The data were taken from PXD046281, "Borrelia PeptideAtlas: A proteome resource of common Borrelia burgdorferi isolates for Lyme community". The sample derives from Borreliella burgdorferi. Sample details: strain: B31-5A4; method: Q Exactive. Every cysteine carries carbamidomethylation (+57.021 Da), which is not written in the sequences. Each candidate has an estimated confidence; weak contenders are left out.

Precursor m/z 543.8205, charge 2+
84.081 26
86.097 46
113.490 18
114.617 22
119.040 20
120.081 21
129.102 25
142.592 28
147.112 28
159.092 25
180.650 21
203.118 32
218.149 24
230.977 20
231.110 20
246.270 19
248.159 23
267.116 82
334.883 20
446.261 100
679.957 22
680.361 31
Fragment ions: -
Best hit: no confident match
Neutral mass: 1085.626 Da